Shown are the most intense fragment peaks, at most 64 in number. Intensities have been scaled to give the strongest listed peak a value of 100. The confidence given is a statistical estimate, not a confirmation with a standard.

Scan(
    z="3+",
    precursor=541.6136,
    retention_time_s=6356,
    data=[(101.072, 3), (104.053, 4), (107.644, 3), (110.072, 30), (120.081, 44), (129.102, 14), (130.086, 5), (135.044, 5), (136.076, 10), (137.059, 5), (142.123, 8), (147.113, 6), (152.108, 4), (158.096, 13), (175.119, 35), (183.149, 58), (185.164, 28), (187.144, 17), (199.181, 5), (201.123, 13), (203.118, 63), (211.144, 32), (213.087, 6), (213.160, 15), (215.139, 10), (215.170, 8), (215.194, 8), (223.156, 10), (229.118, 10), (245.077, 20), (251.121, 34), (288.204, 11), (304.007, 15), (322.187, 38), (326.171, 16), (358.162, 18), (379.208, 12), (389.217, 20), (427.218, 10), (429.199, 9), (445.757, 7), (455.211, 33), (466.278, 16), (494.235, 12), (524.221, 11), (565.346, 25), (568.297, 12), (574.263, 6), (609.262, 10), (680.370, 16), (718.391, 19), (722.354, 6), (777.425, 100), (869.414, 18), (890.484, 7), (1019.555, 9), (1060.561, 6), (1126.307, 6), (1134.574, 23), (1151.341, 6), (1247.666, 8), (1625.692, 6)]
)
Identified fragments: 175.119 y1 +R; 152.108 y2 2+ +K; 466.278 y3 +Y; 565.346 y4 +V; 680.370 y5 +D; 777.425 y6 +P; 389.217 y6 2+; 445.757 y7 2+ +I; 1019.555 y8 +E; 1134.574 y9 +D; 1247.666 y10 +L; 158.096 y1-NH3; 358.162 b3-H2O; 251.121 a2; 326.171 int(PLD); 455.211 int(PLDE); 568.297 int(PLDEI); 104.053 imm. M; 120.081 imm. F; 136.076 imm. Y
Candidate: FMPLDEIPDVYKR
Probability correct: 99%
Alternative assignments: -
Modifications: none; Formula: C75H115N17O21S; Intensity explained: 43%; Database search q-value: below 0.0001

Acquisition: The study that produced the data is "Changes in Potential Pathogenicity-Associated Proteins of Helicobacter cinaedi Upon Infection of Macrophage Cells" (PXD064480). Source organism: Helicobacter cinaedi CCUG 18818 = ATCC BAA-847. Cleaved with trypsin. Data acquired on Q Exactive HF.